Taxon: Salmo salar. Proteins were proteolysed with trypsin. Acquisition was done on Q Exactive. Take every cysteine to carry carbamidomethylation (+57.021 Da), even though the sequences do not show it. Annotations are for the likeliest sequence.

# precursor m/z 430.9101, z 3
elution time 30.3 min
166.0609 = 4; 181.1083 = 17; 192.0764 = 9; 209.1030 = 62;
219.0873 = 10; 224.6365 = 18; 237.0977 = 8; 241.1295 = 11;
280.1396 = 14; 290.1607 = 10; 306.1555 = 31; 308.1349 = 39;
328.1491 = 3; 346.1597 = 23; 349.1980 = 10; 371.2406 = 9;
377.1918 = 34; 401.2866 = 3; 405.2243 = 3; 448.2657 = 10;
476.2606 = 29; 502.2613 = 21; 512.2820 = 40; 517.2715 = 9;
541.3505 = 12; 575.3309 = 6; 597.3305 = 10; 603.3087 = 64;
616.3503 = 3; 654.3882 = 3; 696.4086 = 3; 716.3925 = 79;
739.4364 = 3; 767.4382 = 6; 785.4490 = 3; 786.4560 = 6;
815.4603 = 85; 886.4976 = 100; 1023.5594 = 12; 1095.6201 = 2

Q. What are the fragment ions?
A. y3 (346.1597), y4 (502.2613), y5 (603.3087), y6 (716.3925), y7 (815.4603), y8 (886.4976), y9 (1023.5594), y9 2+ (512.2820), b4 (405.2243), b5 (476.2606), b6 (575.3309), y3-H2O (328.1491), a5 (448.2657), internal AH-CO (181.1083), internal AH (209.1030), internal AHA (280.1396), internal PAH (306.1555), internal ITR (371.2406), internal PAHA (377.1918)

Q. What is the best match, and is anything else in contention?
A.
* VPAHAVITRPET - 0.99

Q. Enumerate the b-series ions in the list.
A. b4, b5 and b6.